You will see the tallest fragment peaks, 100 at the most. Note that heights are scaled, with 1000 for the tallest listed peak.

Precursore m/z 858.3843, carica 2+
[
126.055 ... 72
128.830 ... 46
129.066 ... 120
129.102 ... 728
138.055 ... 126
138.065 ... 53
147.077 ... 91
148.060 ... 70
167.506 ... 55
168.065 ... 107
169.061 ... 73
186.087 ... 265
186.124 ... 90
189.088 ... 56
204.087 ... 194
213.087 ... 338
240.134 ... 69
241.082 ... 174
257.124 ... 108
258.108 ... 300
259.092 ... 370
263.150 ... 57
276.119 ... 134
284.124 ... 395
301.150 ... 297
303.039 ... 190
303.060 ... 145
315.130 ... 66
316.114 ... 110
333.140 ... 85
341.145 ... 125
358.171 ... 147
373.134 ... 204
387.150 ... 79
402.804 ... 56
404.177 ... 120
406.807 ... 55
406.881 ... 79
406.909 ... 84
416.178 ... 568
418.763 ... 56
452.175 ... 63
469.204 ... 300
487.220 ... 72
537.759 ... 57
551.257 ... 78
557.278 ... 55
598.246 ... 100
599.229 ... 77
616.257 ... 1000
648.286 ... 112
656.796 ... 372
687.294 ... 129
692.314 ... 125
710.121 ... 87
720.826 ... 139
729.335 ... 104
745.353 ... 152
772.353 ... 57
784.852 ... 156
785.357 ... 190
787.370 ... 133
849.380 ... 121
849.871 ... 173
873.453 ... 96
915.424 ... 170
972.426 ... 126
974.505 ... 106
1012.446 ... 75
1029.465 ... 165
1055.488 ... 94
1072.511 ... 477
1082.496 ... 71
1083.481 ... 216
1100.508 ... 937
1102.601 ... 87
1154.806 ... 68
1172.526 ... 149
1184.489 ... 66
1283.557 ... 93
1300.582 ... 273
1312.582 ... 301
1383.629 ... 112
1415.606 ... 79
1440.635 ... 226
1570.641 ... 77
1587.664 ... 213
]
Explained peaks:
148.060 y1 +E
276.119 y2 +Q
333.140 y3 +G
404.177 y4 +A
616.257 y6 +PD
687.294 y7 +A
1172.526 y12
1300.582 y13 +Q
1415.606 y14 +D
1587.664 y16 +GD
186.124 b2 +KG
301.150 b3 +D
416.178 b4 +D
787.370 b7 +QSR
915.424 b8 +Q
1029.465 b10 +GG
1100.508 b11 +A
1312.582 b13 +PD
656.796 b13^2+
1383.629 b14 +A
692.314 b14^2+
1440.635 b15 +G
720.826 b15^2+
784.852 b16^2+ +Q
258.108 y2-H2O
259.092 y2-NH3
315.130 y3-H2O
316.114 y3-NH3
387.150 y4-NH3
598.246 y6-H2O
599.229 y6-NH3
1283.557 y13-NH3
1570.641 y16-NH3
284.124 b3-NH3
1012.446 b10-NH3
1082.496 b11-H2O
1083.481 b11-NH3
648.286 b13-NH3^2+
1072.511 a11
849.380 prec-H2O^2+
849.871 prec-NH3^2+
129.066 int GA
186.087 int QG
213.087 int PD
257.124 int AGQ
341.145 int GAPD
469.204 int PDAGQ
785.357 b16^2+ 13C
Proposed peptide: KGDDQSRQGGAPDAGQE - 0.99
Mods: none; Molecular formula: C66H106N24O30; Monoisotopic mass: 1714.7507 Da; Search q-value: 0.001; Taxon: Homo sapiens; Stretches of unproven order: S6-R7, P12-D13

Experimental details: The sample comes from Homo sapiens. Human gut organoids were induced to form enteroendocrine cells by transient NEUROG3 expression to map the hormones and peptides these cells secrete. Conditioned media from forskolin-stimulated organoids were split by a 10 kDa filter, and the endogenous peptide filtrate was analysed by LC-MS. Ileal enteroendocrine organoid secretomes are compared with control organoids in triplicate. The sample: material: organoid conditioned medium; treatment: forskolin; dose: 10 µM; time: 24 h secretion after 5 days differentiation; extract: 10 kDa filtrate, endogenous peptides. Protease: trypsin. Instrument = Q Exactive HF; fragmentation = HCD.